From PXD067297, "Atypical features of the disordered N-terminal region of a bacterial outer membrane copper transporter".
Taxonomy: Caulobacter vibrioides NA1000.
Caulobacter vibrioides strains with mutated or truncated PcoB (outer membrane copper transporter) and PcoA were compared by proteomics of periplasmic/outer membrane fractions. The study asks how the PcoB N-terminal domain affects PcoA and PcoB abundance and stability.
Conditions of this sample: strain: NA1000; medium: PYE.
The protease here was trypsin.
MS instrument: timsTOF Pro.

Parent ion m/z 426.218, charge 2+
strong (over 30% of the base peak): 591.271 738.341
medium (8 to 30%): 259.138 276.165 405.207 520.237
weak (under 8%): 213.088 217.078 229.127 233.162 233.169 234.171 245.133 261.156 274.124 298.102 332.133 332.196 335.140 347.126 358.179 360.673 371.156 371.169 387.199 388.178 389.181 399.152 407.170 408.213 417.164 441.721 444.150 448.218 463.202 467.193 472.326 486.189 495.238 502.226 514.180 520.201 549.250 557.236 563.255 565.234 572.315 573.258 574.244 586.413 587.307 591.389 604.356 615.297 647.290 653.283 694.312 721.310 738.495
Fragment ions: 233.162 is a2; 259.138 is y2-NH3; 261.156 is b2; 276.165 is y2; 332.196 is b3; 387.199 is y3-H2O; 388.178 is y3-NH3; 405.207 is y3; 502.226 is y4-H2O; 520.237 is y4; 573.258 is y5-H2O; 574.244 is y5-NH3; 591.271 is y5; 721.310 is y6-NH3; 738.341 is y6
Top hit: LFADETR
Probability: 99%
Also possible: none found
Formula: C37H58N10O13
Calculated monoisotopic mass: 850.4185 Da
Bonds covered: 5 of 6
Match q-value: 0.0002
Protein's organism: Caulobacter vibrioides
Neutral mass: 850.421 Da
Order not shown by the fragments: T6-R7